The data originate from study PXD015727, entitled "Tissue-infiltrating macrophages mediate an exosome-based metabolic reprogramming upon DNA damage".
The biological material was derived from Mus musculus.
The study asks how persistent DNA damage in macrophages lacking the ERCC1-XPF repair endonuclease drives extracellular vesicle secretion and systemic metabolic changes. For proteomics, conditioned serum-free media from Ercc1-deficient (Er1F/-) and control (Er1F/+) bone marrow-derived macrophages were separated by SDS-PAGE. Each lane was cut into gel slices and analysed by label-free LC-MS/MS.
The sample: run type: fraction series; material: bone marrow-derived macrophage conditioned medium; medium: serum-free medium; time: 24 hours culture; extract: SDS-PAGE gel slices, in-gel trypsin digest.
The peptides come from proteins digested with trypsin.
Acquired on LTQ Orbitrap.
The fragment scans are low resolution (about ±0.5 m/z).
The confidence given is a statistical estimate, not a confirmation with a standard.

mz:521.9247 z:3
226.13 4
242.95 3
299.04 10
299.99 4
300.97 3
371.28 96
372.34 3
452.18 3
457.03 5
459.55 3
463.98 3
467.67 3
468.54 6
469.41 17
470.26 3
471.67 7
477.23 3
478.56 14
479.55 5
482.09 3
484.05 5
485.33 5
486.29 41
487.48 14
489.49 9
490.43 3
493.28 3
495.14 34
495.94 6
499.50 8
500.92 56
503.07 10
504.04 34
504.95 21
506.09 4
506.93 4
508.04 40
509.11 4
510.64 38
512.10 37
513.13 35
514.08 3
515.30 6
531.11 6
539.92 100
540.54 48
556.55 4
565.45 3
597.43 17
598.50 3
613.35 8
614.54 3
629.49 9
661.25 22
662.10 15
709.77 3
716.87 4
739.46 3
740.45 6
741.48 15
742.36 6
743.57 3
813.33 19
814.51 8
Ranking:
#1 NQKDPGVLDRM(+15.99)M(+15.99)K (85%)
Error: -1.4 ppm | Bond coverage: 4 of 12 | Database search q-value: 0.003 | Species: Mus musculus | Measured neutral mass: 1562.752 Da | Residues whose order the peaks leave open: N1-Q2, P5-V7, L8-K13
Fragment matches: 371.28 is b3; 372.34 is b3 13C; 486.29 is b4; 487.48 is b4 13C; 539.92 is y9++; 597.43 is y4 or y10++; 661.25 is y11++; 739.46 is b7